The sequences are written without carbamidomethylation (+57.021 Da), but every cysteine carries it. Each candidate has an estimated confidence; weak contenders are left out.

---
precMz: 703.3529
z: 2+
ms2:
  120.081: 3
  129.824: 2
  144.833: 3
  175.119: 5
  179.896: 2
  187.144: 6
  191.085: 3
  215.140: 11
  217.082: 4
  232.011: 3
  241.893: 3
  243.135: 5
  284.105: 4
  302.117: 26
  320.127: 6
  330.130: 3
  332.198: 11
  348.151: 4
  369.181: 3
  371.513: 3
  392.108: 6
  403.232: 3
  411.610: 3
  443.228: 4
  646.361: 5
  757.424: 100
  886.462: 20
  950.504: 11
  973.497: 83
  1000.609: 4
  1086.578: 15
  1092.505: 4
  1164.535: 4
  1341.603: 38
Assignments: 175.119 is y1 | 187.144 is TL-CO internal | 191.085 is a2 | 215.140 is TL internal | 217.082 is SE internal | 302.117 is b3-H2O | 320.127 is b3 | 403.232 is y3 | 757.424 is y7 | 886.462 is y8 | 973.497 is y9 | 1086.578 is y10
Peptide matches:
1. MSTLSEPSAVVER, secure
Modified residues: none
Chemical formula: C58H100N16O22S
Theoretical neutral mass: 1404.6919 Da
Precursor error: -0.4 ppm
Matched intensity: 69%
Backbone bonds with an ion: 6 of 12
Protein: 1,4-alpha-glucan branching enzyme (LOC113508887, A0A7E5X3P3)
Residues whose order the peaks leave open: M1-T3, P7-V10, V11-E12

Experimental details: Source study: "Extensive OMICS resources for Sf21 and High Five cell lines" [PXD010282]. The study's record names Spodoptera frugiperda and Trichoplusia ni. Sample details: strain: High Five; material: cells; extract: tryptic peptides, high pH reversed-phase prefractionated; method: MaxQuant Andromeda peak list, HCD FTMS. The proteins were cleaved with trypsin. Fragment m/z values are singly charged equivalents where a charge could be assigned, and as recorded otherwise.